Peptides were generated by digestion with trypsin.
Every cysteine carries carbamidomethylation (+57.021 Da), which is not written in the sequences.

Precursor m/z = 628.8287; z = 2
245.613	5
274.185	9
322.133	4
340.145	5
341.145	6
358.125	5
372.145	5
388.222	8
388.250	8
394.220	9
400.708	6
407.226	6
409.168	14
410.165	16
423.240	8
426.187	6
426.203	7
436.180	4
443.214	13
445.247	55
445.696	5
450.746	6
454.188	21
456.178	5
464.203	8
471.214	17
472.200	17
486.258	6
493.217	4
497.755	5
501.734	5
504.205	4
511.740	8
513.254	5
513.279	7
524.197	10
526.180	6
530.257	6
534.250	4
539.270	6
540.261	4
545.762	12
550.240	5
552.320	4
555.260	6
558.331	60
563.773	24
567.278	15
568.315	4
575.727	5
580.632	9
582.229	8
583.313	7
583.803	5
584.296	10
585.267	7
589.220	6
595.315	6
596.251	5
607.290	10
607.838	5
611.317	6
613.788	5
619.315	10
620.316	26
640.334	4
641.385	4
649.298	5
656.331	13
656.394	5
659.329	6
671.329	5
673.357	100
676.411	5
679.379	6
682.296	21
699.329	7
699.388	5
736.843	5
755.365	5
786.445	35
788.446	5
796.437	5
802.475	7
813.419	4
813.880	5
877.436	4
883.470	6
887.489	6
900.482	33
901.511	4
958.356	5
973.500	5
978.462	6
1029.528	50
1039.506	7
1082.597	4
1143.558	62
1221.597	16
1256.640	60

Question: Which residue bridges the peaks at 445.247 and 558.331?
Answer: The gap is 113.084, which matches leucine or isoleucine (L/I), residue mass 113.084.

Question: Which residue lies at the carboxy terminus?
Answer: R, arginine.

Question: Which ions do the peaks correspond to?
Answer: y2 +VR (274.19), y3 +N (388.22), y4 +G (445.25), y5 +I (558.33), y6 +D (673.36), y7 +I (786.45), y8 +N (900.48), y8^2 (450.75), y9 +E (1029.53), y10 +N (1143.56), b4 (471.21), b5 +I (584.30), b6 +D (699.33), y6-NH3 (656.33), y8-NH3 (883.47), y10-NH3^2 (563.77), b3-NH3 (340.15), b4-NH3 (454.19), b5-NH3 (567.28), b6-NH3 (682.30), a6 (671.33), precursor-NH3^2 (620.32), internal ENID (472.20)

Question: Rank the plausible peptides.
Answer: INENIDIGNVR 99%

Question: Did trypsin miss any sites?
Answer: No, none.

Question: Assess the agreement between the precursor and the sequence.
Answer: Expected m/z 628.8333; deviation -7.3 ppm.